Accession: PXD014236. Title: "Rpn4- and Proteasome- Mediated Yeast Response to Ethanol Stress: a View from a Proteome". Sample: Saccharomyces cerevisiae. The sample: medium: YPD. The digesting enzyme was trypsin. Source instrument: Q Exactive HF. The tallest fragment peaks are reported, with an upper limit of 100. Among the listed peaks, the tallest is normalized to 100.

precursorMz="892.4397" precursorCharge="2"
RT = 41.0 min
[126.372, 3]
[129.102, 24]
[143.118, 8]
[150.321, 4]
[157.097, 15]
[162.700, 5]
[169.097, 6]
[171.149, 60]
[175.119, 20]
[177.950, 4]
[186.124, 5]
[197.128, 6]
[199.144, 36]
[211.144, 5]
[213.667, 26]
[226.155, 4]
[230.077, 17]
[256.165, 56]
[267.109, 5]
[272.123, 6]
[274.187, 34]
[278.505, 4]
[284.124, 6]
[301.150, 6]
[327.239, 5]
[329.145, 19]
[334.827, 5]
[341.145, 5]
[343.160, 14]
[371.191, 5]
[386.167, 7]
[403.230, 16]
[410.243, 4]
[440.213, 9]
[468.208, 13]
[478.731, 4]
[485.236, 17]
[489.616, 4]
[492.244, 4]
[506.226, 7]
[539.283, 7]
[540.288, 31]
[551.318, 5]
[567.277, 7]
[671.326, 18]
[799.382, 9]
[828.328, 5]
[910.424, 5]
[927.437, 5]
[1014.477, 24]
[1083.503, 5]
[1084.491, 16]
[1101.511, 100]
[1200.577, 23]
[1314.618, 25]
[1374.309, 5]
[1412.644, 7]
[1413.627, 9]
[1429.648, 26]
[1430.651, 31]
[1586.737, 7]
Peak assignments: y1 +R (175.119); y2 +V (274.187); y3 +E (403.230); y4 +H (540.288); y5 +M (671.326); y6 +Q (799.382); y7 +Q (927.437); y8 +S (1014.477); y9 +S (1101.511); y10 +V (1200.577); y11 +N (1314.618); y12 +D (1429.648); b2 +VV (199.144); b3 +G (256.165); y7-17 (910.424); y9-18 (1083.503); y9-17 (1084.491); b6-17 (567.277); a2 (171.149); int(VG-28) (129.102); int(VG) (157.097); int(DN) (230.077); int(HE) (267.109); int(GVD) (272.123); int(NVS) (301.150); int(VDN) (329.145); int(VGVD) (371.191); int(GVDN) (386.167); y12 13C (1430.651)
Sequence: VVGVDNVSSQQMHEVR
Estimated probability: 99%
Calculated monoisotopic mass: 1782.8683 Da
Precursor mass error: -1.9 ppm
Share of listed intensity explained: 74%
Bond coverage: 14 of 15
Source protein: Large ribosomal subunit protein uL10 (RPP0, P05317)
Residues: 27-42
Protein's organism: Saccharomyces cerevisiae
Order taken from the database: none